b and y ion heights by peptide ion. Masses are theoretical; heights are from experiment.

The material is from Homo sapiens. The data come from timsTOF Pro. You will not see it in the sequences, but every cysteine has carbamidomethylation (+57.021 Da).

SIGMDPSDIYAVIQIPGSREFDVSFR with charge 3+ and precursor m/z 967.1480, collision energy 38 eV
504.212	50	b5
508.288	39	y4
600.294	62	y10^2+
601.265	32	b6
623.315	37	y5
648.820	59	y11^2+
688.297	29	b7
705.362	100	y12^2+
769.392	77	y13^2+
803.324	55	b8
825.934	35	y14^2+
875.468	43	y15^2+
910.986	57	y16^2+
916.408	33	b9
992.518	28	y17^2+
1049.060	88	y18^2+
1079.471	24	b10
1106.573	64	y19^2+
1198.616	64	y21^2+
1256.129	62	y22^2+
1350.160	59	y24^2+

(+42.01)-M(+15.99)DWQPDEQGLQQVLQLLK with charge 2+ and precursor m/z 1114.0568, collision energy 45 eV
260.197	30	y2
305.080	51	b2
373.281	61	y3
491.159	100	b3
501.340	39	y4
614.424	44	y5
619.218	37	b4
841.551	39	y7
969.609	56	y8
1139.715	48	y10
1145.420	17	b9
1396.816	31	y12
1608.896	35	y14

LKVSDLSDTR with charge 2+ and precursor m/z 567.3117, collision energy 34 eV
341.255	94	b3
428.287	64	b4
478.226	10	y4
591.310	100	y5
706.337	58	y6
793.369	59	y7
858.457	84	b8
892.437	47	y8

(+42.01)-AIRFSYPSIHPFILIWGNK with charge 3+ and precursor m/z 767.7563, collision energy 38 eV
261.156	57	y2
422.258	100	y7^2+
530.309	96	b4
656.346	64	b11^2+
669.390	74	y11^2+
730.425	73	y6
843.509	14	y7
877.457	44	b7
886.480	67	y15^2+
992.546	62	b16^2+
1077.573	21	b9

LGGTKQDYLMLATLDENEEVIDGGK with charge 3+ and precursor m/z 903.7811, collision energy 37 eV
376.183	88	y4
488.759	89	b9^2+
554.279	100	b10^2+
646.339	97	b12^2+
696.863	34	b13^2+
976.510	36	b9
1107.550	40	b10
1220.634	32	b11
1291.672	14	b12
1317.617	69	y12

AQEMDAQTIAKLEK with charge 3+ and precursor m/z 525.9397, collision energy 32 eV
200.103	79	b2
276.155	74	y2
389.239	40	y3
465.785	89	y8^2+
517.334	62	y4
558.817	100	y10^2+
588.372	65	y5
646.250	33	b6
701.456	88	y6
802.503	50	y7
1001.599	26	y9
1116.626	37	y10

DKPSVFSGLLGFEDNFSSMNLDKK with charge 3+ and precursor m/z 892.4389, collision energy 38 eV
503.319	85	y4
527.282	82	b5
592.292	85	y10^2+
617.362	19	y5
674.351	81	b6
689.356	70	b13^2+
761.383	25	b7
835.434	50	y7
872.914	100	y15^2+
920.941	84	b17^2+
922.466	40	y8
931.488	37	b9
957.967	38	y17^2+
1001.483	98	y18^2+
1044.572	46	b10
1075.017	91	y19^2+
1086.999	40	b20^2+
1168.067	35	y21^2+
1183.578	48	y10
1216.594	29	y22^2+
1427.647	21	y12

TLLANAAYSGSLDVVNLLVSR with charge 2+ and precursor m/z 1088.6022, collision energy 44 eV
474.303	92	y4
584.340	90	b6
655.377	46	b7
800.499	100	y7
818.441	56	b8
1049.526	60	b11
1271.732	46	y12